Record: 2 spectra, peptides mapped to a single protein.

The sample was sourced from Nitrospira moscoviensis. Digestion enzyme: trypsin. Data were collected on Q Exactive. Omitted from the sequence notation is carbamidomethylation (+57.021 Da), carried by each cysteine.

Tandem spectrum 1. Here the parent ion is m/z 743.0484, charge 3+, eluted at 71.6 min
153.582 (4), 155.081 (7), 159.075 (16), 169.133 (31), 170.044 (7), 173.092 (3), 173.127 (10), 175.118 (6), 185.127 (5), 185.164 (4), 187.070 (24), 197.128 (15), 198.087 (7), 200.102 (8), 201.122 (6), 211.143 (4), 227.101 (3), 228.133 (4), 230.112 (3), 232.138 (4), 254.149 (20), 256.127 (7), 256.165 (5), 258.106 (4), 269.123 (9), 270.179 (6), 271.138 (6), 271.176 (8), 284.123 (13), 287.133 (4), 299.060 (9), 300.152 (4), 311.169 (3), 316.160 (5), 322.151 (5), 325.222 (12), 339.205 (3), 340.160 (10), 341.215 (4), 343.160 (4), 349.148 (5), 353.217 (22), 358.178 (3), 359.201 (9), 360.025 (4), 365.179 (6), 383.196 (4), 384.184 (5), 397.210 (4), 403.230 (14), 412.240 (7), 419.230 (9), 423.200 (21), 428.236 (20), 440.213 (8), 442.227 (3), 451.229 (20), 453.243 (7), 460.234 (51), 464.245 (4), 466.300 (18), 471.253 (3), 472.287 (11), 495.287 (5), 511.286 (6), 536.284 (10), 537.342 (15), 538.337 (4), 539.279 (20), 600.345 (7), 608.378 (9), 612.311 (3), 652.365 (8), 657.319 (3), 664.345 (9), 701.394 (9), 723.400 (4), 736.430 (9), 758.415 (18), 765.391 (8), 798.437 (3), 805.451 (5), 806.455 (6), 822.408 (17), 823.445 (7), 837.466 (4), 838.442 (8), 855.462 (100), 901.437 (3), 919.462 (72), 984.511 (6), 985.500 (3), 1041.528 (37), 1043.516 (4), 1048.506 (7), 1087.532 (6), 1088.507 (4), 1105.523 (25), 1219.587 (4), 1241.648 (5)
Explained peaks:
159.075	a2
175.118	y1
187.070	b2
254.149	int PVG
256.127	a3
256.165	int VGV
269.123	int AQS-H2O
270.179	int GVI
271.138	int AAQ
284.123	b3
287.133	int AQS
300.152	int IGE
322.151	y2
341.215	int GVIA
353.217	int PVGV
359.201	y3-CH4SO
365.179	b4-H2O
383.196	b4
384.184	int PGTQ
397.210	int IGEP
423.200	y3
428.236	y8-CH4SO 2+
440.213	b5
451.229	y8-H2O 2+
460.234	y8 2+
466.300	int PVGVI
472.287	y4-CH4SO
511.286	a6
536.284	y4
539.279	b6
600.345	y5-CH4SO
652.365	b7
664.345	y5
701.394	y6-CH4SO
723.400	b8
758.415	y7-CH4SO
765.391	y6
822.408	y7
855.462	y8-CH4SO
919.462	y8
984.511	y9-CH4SO
1041.528	y10-CH4SO
1048.506	y9
1088.507	y10-NH3
1105.523	y10
1241.648	y12-CH4SO
Best match: GEPVGVIAAQSIGEPGTQLTM[Oxidation]R - 99%

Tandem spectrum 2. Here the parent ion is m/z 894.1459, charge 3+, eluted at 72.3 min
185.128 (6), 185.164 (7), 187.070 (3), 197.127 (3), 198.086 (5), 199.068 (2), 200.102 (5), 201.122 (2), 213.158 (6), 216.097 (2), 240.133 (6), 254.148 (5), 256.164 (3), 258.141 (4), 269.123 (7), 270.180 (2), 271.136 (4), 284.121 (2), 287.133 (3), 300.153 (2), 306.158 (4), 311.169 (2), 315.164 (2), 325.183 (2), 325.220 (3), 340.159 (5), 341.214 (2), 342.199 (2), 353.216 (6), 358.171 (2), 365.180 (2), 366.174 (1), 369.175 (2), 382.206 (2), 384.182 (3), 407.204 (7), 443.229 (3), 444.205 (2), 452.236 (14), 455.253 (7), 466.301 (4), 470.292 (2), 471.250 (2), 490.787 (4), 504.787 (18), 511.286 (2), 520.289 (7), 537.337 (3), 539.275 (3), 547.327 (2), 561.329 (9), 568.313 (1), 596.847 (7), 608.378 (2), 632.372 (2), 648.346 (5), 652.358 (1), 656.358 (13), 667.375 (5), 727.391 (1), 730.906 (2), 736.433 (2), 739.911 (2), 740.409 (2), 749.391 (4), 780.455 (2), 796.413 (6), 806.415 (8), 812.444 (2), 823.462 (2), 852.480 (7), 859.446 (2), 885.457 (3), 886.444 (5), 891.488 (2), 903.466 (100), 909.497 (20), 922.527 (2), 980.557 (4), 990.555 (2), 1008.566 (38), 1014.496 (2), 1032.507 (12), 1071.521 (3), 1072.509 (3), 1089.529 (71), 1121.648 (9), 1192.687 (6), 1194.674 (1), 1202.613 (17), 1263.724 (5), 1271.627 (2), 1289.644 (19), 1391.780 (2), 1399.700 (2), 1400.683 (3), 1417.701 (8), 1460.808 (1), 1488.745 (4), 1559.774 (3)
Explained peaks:
185.128	int IA
185.164	a2
187.070	int GE
197.127	int PV
198.086	int QS-H2O
200.102	int AQ
201.122	int SI
213.158	b2
216.097	int QS
240.133	int EK-H2O
254.148	int PVG
256.164	int VGV
258.141	int EK
269.123	int AQS-H2O
270.180	int GVI
271.136	int AAQ
284.121	int GEP
287.133	int AQS
300.153	int IGE
306.158	y2
315.164	int EKG
341.214	int GVIA
342.199	b3
353.216	int PVGV
358.171	int AAQS
407.204	y3
443.229	y8-H2O 2+
444.205	int EKGE
452.236	y8 2+
455.253	b9 2+
466.301	int PVGVI
470.292	b4
504.787	b10 2+
520.289	y4
537.337	int PVGVIA
561.329	b11 2+
596.847	b12 2+
648.346	y5
656.358	b6
730.906	b15-H2O 2+
739.911	b15 2+
740.409	b15 2+ isotope
749.391	y6
806.415	y7
852.480	b8
885.457	y8-H2O
886.444	y8-NH3
891.488	b9-H2O
903.466	y8
909.497	b9
990.555	b10-H2O
1008.566	b10
1014.496	y9-H2O
1032.507	y9
1071.521	y10-H2O
1072.509	y10-NH3
1089.529	y10
1121.648	b11
1192.687	b12
1202.613	y11
1263.724	b13
1271.627	y12-H2O
1289.644	y12
1391.780	b14
1399.700	y13-H2O
1400.683	y13-NH3
1417.701	y13
1460.808	b15-H2O
1488.745	y14
1559.774	y15
Best match: LVEKGEPVGVIAAQSIGEPGTQLTMR - 99%

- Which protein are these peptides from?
  DNA-directed RNA polymerase subunit beta' (rpoC, A0A0K2G9J9).

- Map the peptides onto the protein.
  LVEKGEPVGVIAAQSIGEPGTQLTMR (890-915), GEPVGVIAAQSIGEPGTQLTMR (894-915).

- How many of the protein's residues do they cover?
  26 of 1395 residues; coverage 2%.